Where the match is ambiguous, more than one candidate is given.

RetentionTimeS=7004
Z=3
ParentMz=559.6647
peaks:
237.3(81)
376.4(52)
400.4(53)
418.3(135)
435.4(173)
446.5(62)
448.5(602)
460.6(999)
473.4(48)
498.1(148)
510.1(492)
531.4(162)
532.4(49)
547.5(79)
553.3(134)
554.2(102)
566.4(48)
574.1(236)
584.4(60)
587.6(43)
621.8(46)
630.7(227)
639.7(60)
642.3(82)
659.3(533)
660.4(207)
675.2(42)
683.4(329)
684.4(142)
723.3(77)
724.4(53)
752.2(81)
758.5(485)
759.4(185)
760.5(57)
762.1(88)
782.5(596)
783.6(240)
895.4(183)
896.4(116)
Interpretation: [TMT6plex]-VAPSVVHVQLWGR
Confidence: 99%
Alternative assignments: -
Elemental formula: C75[13C]4H126N21[15N]O18 | Monoisotopic mass: 1675.9725 Da | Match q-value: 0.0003 | Protein: Serine protease HTRA4 (HTRA4, P83105) | Organism: Homo sapiens | Observed mass: 1675.972 Da | Residues the ladder does not order: V1-A2, P3-S4
Fragment matches: b2 (400.4) | y3 (418.3) | y7++ (448.5) | b7++ (460.6) | y8++ (498.1) | b8++ (510.1) | y4 (531.4) | y4 isotope (532.4) | y9++ (547.5) | b4-H2O (566.4) | b9++ (574.1) | b4 (584.4) | b10++ or y11-H2O++ (630.7) | y11++ (639.7) | y5-NH3 (642.3) | y5 (659.3) | y5 isotope (660.4) | b5 (683.4) | b5 isotope (684.4) | b11++ (723.3) | b12++ (752.2) | y6 (758.5) | y6 isotope (759.4) | b6 (782.5) | b6 isotope (783.6) | y7 (895.4) | y7 isotope (896.4)

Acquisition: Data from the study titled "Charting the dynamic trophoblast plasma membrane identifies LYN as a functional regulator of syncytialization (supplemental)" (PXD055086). Species of origin: Homo sapiens. Proximity-labelled cells lysed, methanol-precipitated, reduced/alkylated, biotinylated proteins enriched on streptavidin agarose, on-bead trypsin digestion, TMT10plex labelling, pooled, desalted; LC-MS/MS on Orbitrap Fusion Lumos. Conditions of this sample: extract: streptavidin enrichment of proximity-biotinylated plasma membrane proteins. The peptides come from proteins digested with trypsin. The instrument in this experiment was Orbitrap Fusion Lumos; ions were fragmented by CID. The fragment scans are low resolution (about ±0.5 m/z).